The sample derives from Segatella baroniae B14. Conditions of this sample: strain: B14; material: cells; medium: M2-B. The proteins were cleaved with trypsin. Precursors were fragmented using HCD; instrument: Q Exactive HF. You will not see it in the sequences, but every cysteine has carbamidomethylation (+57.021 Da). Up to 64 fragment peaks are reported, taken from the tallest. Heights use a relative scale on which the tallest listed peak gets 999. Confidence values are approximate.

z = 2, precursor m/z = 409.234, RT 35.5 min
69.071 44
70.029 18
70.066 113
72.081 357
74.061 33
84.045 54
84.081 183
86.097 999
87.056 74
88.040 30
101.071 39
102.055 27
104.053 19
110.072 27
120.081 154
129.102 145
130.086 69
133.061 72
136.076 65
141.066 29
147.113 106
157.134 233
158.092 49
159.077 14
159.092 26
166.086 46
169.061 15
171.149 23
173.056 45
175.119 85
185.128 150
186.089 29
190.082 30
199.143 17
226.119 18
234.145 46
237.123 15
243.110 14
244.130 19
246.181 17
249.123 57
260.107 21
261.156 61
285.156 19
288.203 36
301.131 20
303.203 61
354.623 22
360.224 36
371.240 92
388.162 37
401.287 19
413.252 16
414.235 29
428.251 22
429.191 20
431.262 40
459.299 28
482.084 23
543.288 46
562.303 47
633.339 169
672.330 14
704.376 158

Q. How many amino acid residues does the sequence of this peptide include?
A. It contains 8 residues.

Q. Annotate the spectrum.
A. y1 at 147.113, y2 at 246.181, y3 at 303.203, y4 at 431.262, y5 at 562.303, y6 at 633.339, y7 at 704.376, b2 at 185.128, y1-H2O at 129.102, y1-NH3 at 130.086, y4-H2O at 413.252, y4-NH3 at 414.235, a2 at 157.134, QG-CO internal at 158.092, QG internal at 186.089, MQ internal at 260.107, QGV internal at 285.156, imm. V at 72.081, imm. Q-NH3 at 84.045, imm. K-NH3 at 84.081, imm. L/I at 86.097, imm. Q at 101.071, imm. M at 104.053

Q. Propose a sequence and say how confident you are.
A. IAAMQGVK
Reliability: 99%

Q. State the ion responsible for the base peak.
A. The signal at m/z 86.097 is annotated imm. L/I: the immonium ion of leucine or isoleucine.

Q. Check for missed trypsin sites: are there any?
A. None were missed.

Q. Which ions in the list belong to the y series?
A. y1, y2, y3, y4, y5, y6 and y7.